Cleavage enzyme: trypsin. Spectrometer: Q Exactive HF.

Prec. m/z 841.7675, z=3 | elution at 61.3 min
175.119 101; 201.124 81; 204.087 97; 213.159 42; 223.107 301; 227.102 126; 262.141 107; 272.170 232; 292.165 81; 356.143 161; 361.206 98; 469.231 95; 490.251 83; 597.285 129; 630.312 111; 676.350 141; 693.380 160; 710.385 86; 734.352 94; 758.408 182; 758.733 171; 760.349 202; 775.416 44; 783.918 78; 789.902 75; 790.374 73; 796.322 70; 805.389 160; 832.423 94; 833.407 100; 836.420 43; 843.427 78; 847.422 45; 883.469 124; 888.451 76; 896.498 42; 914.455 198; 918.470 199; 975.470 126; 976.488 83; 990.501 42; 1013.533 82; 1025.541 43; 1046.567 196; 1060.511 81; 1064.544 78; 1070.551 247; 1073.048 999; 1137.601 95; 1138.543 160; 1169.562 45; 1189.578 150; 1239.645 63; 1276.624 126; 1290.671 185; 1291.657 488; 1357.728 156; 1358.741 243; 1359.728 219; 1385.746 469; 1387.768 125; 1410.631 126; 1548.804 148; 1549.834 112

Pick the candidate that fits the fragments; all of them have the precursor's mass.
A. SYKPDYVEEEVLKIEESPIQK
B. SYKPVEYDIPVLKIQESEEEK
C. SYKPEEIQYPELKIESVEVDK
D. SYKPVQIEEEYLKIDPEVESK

Best fit: C

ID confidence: confident, 99%
Ions assigned:
a2 223.107
y2 262.141
int PEE 356.143
y3 361.206
int PEEI 469.231
y4 490.251
int PEEIQ 597.285
y6 676.350
y12++ 693.380
int PEEIQY 760.349
y7 805.389
b7 847.422
y8 918.470
b8 975.470
y9 1046.567
y18-NH3++ 1064.544
y18++ 1073.048
b9 1138.543
y12 1385.746
y13 1548.804